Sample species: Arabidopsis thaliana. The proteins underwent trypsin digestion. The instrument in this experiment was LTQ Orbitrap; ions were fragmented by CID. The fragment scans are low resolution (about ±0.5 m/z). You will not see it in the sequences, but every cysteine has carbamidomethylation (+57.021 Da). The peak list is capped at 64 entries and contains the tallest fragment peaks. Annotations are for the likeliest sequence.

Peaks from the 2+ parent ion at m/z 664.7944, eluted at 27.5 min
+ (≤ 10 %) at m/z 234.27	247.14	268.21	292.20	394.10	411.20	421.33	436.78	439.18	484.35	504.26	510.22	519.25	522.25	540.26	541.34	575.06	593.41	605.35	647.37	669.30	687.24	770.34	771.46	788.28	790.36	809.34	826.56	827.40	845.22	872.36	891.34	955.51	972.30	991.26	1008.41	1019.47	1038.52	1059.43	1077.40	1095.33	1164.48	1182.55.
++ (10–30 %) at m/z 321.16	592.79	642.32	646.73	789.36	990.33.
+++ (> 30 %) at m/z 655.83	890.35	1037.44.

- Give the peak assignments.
  y3+ at 321.16 | y4+ at 484.35 | y5+ at 541.34 | y6+ at 642.32 | y7+ at 789.36 | y8+ at 890.35 | y9+ at 1037.44 | y9++ at 519.25 | y10++ at 592.79 | b3+ at 292.20 | b4+ at 439.18 | b5+ at 540.26 | b6+ at 687.24 | b7+ at 788.28 | b8+ at 845.22 | b9+ at 1008.41 | b10+ at 1095.33 | y8-H2O+ at 872.36 | y9-H2O+ at 1019.47 | y9-H2O++ at 510.22 | b5-H2O+ at 522.25 | b6-H2O+ at 669.30 | b7-H2O+ at 770.34 | b8-H2O+ at 827.40 | b9-H2O+ at 990.33 | b10-H2O+ at 1077.40 | b11-H2O+ at 1164.48 | a4+ at 411.20 | p-H2O++ at 655.83 | y7+ isotope at 790.36 | y8+ isotope at 891.34 | b9-H2O+ isotope at 991.26 | y9+ isotope at 1038.52

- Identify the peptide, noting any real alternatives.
  SGFFTM[Oxidation]TGYSSK, 99%

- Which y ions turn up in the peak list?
  y3, y4, y5, y6, y7, y8, y9 and y10.

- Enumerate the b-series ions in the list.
  b3, b4, b5, b6, b7, b8, b9 and b10.

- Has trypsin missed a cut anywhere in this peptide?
  The peptide contains none.